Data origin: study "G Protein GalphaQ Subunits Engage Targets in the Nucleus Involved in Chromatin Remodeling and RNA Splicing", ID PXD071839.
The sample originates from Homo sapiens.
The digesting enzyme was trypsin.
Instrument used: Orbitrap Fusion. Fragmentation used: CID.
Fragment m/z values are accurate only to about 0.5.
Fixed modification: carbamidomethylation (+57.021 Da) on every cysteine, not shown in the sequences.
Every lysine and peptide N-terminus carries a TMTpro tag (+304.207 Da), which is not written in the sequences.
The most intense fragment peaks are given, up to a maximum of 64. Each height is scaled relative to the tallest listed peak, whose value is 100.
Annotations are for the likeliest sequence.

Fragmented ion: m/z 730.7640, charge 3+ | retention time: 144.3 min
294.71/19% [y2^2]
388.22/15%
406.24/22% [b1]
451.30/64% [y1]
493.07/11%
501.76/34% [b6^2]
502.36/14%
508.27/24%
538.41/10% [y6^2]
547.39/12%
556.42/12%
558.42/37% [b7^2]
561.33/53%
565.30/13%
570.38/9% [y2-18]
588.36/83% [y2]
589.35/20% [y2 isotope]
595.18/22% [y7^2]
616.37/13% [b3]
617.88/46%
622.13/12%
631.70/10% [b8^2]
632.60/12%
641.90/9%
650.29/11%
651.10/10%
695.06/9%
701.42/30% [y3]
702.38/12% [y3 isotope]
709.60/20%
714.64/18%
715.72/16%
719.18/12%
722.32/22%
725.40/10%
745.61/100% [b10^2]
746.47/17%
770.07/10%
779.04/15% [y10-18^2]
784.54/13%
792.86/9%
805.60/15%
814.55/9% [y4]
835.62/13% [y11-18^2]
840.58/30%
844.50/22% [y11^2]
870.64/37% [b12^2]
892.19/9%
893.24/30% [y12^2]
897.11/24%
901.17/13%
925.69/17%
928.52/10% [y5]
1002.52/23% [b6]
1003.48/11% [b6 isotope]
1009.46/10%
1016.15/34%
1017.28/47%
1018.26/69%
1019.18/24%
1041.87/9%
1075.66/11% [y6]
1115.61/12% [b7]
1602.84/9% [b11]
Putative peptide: TPLEQEIFNLLHK, confident, 99%
Elemental formula: C89[13C]14H166N20[15N]4O27
Mass error: -0.2 ppm
Cleavages seen: 10 of 12